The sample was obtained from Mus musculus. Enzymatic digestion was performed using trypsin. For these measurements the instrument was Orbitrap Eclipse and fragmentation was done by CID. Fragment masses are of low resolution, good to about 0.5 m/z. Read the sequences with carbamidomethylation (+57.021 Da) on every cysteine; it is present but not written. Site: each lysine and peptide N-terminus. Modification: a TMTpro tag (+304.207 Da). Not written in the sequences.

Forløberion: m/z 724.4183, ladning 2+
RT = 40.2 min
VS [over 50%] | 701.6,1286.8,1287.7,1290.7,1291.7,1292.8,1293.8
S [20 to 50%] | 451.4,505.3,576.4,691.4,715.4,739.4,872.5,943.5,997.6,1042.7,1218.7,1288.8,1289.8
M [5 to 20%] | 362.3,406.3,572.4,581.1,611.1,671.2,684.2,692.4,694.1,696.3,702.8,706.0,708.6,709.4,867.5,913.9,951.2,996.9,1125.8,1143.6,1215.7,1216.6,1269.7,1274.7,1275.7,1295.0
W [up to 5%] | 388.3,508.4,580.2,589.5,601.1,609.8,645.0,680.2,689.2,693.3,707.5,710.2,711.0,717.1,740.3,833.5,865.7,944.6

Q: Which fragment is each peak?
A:
mz,ion
406.3,b1
451.4,y1
505.3,b2
576.4,b3
691.4,y3-18
709.4,y3
710.2,y3 M+1
715.4,parent-18^2
739.4,b4
740.3,b4 M+1
872.5,y4
943.5,y5
944.6,y5 M+1
997.6,b6
1042.7,y6

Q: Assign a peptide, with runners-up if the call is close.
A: TVAYT[+27.9949]EK
Match confidence: probable

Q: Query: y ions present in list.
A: y1, y3, y4, y5 and y6.

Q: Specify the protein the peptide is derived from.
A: Protein disulfide-isomerase A3 (Pdia3, P27773), residues 219 to 225.